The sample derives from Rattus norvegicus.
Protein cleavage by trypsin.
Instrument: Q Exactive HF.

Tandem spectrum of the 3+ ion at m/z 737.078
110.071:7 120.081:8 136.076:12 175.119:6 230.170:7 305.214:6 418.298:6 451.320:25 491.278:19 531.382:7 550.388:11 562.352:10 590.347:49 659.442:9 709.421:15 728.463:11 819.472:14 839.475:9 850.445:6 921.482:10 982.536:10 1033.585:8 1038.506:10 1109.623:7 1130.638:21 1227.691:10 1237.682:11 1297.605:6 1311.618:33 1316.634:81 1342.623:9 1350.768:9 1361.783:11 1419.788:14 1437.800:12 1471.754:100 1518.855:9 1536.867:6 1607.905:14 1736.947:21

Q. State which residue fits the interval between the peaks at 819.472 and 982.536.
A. Measured gap 163.064 versus residue mass 163.063: a match to tyrosine (Y).

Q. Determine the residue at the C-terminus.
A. Lysine, written K.

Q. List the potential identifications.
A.
* (+304.21)-LLQC(+57.02)YPPPEDAAVK(+304.21) (99%)

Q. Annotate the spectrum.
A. y1 (451.320), y8 (1130.638), b4 (819.472), Y immonium (136.076), y2 (550.388), y9 (1227.691), b5 (982.536), b3 (659.442), y7 (1033.585), b2 (531.382), b1 (418.298), cleaved tag (305.214)

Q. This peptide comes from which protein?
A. AP-2 complex subunit alpha (Ap2a1, A0A8I6A4J2), residues 299 to 312.

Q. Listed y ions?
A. y1, y2, y7, y8 and y9.

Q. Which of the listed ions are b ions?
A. b1, b2, b3, b4 and b5.